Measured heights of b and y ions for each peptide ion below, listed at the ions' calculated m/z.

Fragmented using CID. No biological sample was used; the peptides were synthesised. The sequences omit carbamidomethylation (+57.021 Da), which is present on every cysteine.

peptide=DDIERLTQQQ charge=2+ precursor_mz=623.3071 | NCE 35
971.4792,"1000" <b(8)>
843.4207,"660" <b(7)>
550.2725,"630" <b(9)^2>
742.3730,"480" <b(6)>
1099.5378,"360" <b(9)>
275.1350,"180" <y(2)>
504.2412,"170" <y(4)>
403.1936,"140" <y(3)>
629.2889,"130" <b(5)>
508.2802,"110" <y(8)^2>
473.1878,"80" <b(4)>
565.7936,"80" <y(9)^2>
773.4265,"80" <y(6)>
486.2433,"70" <b(8)^2>
902.4690,"70" <y(7)>
344.1452,"50" <b(3)>
387.2169,"30" <y(6)^2>
231.0612,"10" <b(2)>

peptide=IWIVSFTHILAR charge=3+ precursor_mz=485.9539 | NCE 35
578.8455,"1000" <y(10)^2>
522.3035,"180" <y(9)^2>
300.1707,"160" <b(2)>
671.8851,"100" <y(11)^2>
472.3242,"50" <y(4)>
413.2547,"30" <b(3)>
429.2532,"20" <y(7)^2>

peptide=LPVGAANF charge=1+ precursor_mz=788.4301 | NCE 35
623.3511,"1000" <b(7)>
509.3082,"980" <b(6)>
675.3461,"640" <y(7)>
438.2711,"470" <b(5)>
578.2933,"430" <y(6)>
479.2249,"240" <y(5)>
367.2340,"190" <b(4)>
280.1292,"90" <y(2)>
310.2125,"90" <b(3)>
351.1663,"70" <y(3)>
422.2034,"30" <y(4)>

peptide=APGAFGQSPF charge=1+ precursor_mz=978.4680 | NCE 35
716.3362,"1000" <b(8)>
629.3042,"610" <b(7)>
682.3195,"290" <y(6)>
813.3890,"240" <b(9)>
444.2242,"220" <b(5)>
907.4308,"190" <y(9)>
810.3781,"150" <y(8)>
501.2456,"100" <b(6)>
350.1711,"60" <y(3)>
753.3566,"40" <y(7)>
535.2511,"30" <y(5)>
297.1557,"20" <b(4)>
478.2296,"10" <y(4)>

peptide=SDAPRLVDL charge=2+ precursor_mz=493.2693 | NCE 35
739.4097,"1000" <b(7)>
712.4352,"740" <y(6)>
247.1288,"540" <y(2)>
392.2398,"370" <y(7)^2>
783.4723,"370" <y(7)>
854.4366,"350" <b(8)>
427.7220,"290" <b(8)^2>
274.1034,"230" <b(3)>
203.0663,"210" <b(2)>
640.3413,"90" <b(6)>
356.7213,"80" <y(6)^2>
615.3824,"60" <y(5)>
370.2085,"50" <b(7)^2>
449.7533,"50" <y(8)^2>
527.2573,"50" <b(5)>
346.1973,"40" <y(3)>
371.1561,"40" <b(4)>
459.2813,"40" <y(4)>

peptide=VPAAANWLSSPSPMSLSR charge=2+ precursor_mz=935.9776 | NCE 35
874.4451,"1000" <y(8)>
1048.5092,"950" <y(10)>
961.4772,"670" <y(9)>
1161.5933,"600" <y(11)>
886.4434,"320" <y(17)^2>
1347.6726,"290" <y(12)>
690.3604,"220" <y(6)>
1461.7155,"220" <y(13)>
823.4461,"200" <b(8)>
910.4781,"140" <b(9)>
997.5101,"130" <b(10)>
710.3621,"120" <b(7)>
1532.7526,"110" <y(14)>
777.3923,"90" <y(7)>
837.9171,"70" <y(16)^2>
462.2671,"60" <y(4)>
1181.5950,"60" <b(12)>
1409.6882,"60" <b(14)>
1603.7897,"60" <y(15)>
1609.8043,"60" <b(16)>
410.2398,"50" <b(5)>
524.2827,"50" <b(6)>
1674.8268,"50" <y(16)>
731.3614,"40" <y(13)^2>
802.3985,"40" <y(15)^2>
375.2350,"30" <y(3)>
524.7582,"30" <y(10)^2>
1496.7202,"30" <b(15)>
1696.8363,"30" <b(17)>
581.3002,"20" <y(11)^2>
593.3076,"20" <y(5)>
674.3399,"20" <y(12)^2>
1094.5629,"20" <b(11)>

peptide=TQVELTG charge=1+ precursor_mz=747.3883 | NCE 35
672.3563,"1000" <b(6)>
571.3086,"840" <b(5)>
458.2245,"200" <b(4)>
518.2820,"120" <y(5)>
329.1819,"60" <b(3)>
419.2137,"40" <y(4)>
230.1135,"30" <b(2)>

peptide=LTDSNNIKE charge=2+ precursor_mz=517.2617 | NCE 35
819.3843,"1000" <y(7)>
276.1554,"330" <y(2)>
215.1390,"270" <b(2)>
758.3679,"250" <b(7)>
704.3574,"190" <y(6)>
920.4319,"160" <y(8)>
886.4629,"130" <b(8)>
617.3253,"70" <y(5)>
389.2395,"60" <y(3)>
460.7196,"60" <y(8)^2>
330.1660,"40" <b(3)>
417.1980,"40" <b(4)>
503.2824,"40" <y(4)>
645.2839,"40" <b(6)>
410.1958,"30" <y(7)^2>
148.0604,"20" <y(1)>
443.7351,"20" <b(8)^2>
531.2409,"10" <b(5)>

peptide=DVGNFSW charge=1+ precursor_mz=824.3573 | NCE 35
533.2354,"1000" <b(5)>
620.2675,"620" <b(6)>
610.2620,"190" <y(5)>
386.1670,"90" <b(4)>
439.1976,"70" <y(3)>
553.2405,"30" <y(4)>
292.1292,"20" <y(2)>
709.3304,"10" <y(6)>